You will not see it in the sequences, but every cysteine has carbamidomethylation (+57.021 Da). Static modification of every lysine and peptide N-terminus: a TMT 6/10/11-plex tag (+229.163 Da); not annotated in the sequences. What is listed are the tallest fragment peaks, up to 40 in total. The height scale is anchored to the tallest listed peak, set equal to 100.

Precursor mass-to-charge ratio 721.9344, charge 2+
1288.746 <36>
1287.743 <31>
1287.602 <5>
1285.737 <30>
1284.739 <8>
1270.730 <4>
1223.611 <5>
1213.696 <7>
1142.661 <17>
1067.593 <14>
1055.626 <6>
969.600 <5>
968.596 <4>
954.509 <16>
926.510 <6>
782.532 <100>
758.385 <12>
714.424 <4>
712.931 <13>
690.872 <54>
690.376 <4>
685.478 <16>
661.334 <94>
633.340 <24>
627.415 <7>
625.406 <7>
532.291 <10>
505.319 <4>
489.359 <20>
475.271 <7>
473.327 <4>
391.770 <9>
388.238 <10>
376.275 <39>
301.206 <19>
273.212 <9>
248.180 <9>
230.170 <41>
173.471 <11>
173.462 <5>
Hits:
#1 ASSGEPPVIK, secure
Modifications: only the fixed ones
Chemical formula: C59[13C]8H113N13[15N]2O19
Monoisotopic mass: 1441.8546 Da
Error: -0.3 ppm
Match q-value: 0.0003
Source protein: Histone-binding protein RBBP4-like N-terminal domain-containing protein (CTHT_0028490, G0S7Q9)
Position in protein: 122-131
Stretches of unproven order: P7-V8
Ion assignments: 230.170 is cleaved tag, 273.212 is a1, 301.206 is b1, 376.275 is y1, 388.238 is b2, 391.770 is y5++, 475.271 is b3, 489.359 is y2, 532.291 is b4, 633.340 is a5, 661.334 is b5, 685.478 is y4, 712.931 is p-H2O++, 758.385 is b6, 782.532 is y5, 926.510 is a8, 954.509 is b8, 968.596 is y7, 969.600 is y7 13C, 1055.626 is y8, 1067.593 is b9, 1142.661 is y9

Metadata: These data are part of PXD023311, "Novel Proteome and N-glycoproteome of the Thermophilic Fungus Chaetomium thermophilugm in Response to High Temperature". The biological source of the sample is Thermochaetoides thermophila. Sample details: strain: CGMCC 3.17990; material: mycelium; medium: CCM medium; time: 3 days growth; temperature: 30, 50 and 55 °C mixed in one TMT set; fraction: 1. Proteins were subjected to digestion with trypsin. These are HCD spectra acquired on Q Exactive Plus.